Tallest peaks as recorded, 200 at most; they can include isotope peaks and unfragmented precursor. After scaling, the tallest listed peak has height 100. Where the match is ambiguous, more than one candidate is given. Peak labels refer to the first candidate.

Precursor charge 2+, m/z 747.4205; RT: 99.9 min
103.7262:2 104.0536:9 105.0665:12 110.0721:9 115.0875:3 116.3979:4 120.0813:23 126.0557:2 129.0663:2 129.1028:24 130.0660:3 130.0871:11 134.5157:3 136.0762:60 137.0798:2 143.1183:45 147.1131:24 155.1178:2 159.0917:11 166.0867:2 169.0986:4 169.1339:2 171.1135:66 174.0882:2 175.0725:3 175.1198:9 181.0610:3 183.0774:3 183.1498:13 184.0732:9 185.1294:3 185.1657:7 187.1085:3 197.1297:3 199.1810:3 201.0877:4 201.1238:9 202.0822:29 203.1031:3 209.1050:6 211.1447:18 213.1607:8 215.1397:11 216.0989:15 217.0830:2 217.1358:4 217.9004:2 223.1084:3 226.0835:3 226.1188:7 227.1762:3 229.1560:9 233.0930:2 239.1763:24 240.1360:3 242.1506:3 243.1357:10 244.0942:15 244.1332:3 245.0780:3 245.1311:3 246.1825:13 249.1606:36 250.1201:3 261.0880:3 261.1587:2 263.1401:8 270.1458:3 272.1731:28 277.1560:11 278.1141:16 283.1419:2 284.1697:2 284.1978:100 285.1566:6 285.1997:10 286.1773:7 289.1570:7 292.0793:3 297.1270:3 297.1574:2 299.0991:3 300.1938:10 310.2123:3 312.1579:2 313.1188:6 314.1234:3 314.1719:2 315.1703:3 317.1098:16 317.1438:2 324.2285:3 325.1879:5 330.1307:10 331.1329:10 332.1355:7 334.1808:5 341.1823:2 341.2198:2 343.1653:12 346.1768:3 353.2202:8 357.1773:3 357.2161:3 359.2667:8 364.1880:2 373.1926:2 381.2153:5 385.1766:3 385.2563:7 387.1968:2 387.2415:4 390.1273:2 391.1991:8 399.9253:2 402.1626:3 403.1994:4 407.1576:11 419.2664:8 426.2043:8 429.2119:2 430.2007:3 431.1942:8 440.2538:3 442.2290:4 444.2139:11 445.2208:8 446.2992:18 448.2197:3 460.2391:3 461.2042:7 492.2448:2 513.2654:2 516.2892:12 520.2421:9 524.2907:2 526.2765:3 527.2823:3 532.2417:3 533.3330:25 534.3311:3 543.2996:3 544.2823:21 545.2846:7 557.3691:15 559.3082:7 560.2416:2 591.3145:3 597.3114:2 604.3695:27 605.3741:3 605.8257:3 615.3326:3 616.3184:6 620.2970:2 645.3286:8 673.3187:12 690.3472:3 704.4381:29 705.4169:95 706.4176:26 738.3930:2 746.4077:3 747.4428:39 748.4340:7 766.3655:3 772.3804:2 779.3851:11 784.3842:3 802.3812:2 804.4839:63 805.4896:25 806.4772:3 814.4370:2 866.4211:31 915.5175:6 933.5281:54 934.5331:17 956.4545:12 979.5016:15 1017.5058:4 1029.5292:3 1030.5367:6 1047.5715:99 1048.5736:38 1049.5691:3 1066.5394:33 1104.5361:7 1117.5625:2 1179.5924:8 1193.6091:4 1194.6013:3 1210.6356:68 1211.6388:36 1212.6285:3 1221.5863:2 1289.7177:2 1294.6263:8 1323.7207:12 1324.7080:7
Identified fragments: 147.1131 [y1+ +K] | 246.1825 [y2+ +V] | 359.2667 [y3+ +L] | 446.2992 [y4+ +S] | 533.3330 [y5+ +S] | 604.3695 [y6+ +A] | 705.4169 [y7+ +T] | 804.4839 [y8+ +V] | 933.5281 [y9+ +E] | 1047.5715 [y10+ +N] | 524.2907 [y10++] | 1210.6356 [y11+ +Y] | 605.8257 [y11++] | 1323.7207 [y12+ +L] | 171.1135 [b2+ +GL] | 284.1978 [b3+ +L] | 690.3472 [b6+ +YNE] | 129.1028 [y1-H2O+] | 130.0871 [y1-NH3+] | 229.1560 [y2-NH3+] | 915.5175 [y9-H2O+] | 1193.6091 [y11-NH3+] | 597.3114 [y11-NH3++] | 543.2996 [b5-H2O+] | 544.2823 [b5-NH3+] | 673.3187 [b6-NH3+] | 1117.5625 [b11-H2O+] | 143.1183 [a2+] | 175.0725 [SS internal] | 185.1657 [LV-CO internal] | 199.1810 [LL-CO internal] | 201.1238 [VT internal] | 213.1607 [LV internal] | 216.0989 [NE-CO internal] | 226.0835 [NE-H2O internal] | 227.1762 [LL internal] | 244.0942 [NE internal] | 249.1606 [LY-CO internal] | 250.1201 [YN-CO internal] | 277.1560 [LY internal] | 278.1141 [YN internal] | 300.1938 [SLV internal] | 343.1653 [NEV internal] | 391.1991 [LYN internal] | 407.1576 [YNE internal] | 444.2139 [NEVT internal] | 520.2421 [LYNE internal] | 136.0762 [imm(Y)] | 137.0798 [imm(Y) isotope] | 285.1997 [b3+ isotope] | 534.3311 [y5+ isotope] | 545.2846 [b5-NH3+ isotope] | 605.3741 [y6+ isotope] | 706.4176 [y7+ isotope] | 805.4896 [y8+ isotope] | 934.5331 [y9+ isotope] | 1048.5736 [y10+ isotope] | 1049.5691 [y10+ 2nd isotope] | 1211.6388 [y11+ isotope]
Peptide call: GLLYNEVTASSLVK, probability 0.99
Elemental formula: C67H112N16O22; Bonds covered: 12 of 13; Measured neutral mass: 1492.826 Da; Peptide ends: one end was not made by the enzyme; Order not fixed by the main ion series: G1-L2

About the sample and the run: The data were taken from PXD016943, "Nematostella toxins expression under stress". Species of origin: Nematostella vectensis. The study asks how abiotic stress affects venom (toxin) production in the sea anemone Nematostella vectensis from populations along a latitudinal cline. For proteomics, female polyps from a Massachusetts and a North Carolina population were exposed to a combined stress (heat, salinity, UV) or kept at control conditions, and their proteomes were compared by label-free quantification, with control and stress samples run in pairs and technical triplicates. Recorded for this sample: material: whole polyps (3 females pooled); strain: North Carolina population; treatment: control (20 °C, normal conditions). Proteolysis was carried out with trypsin. Spectra were acquired by HCD fragmentation; the instrument was Q Exactive.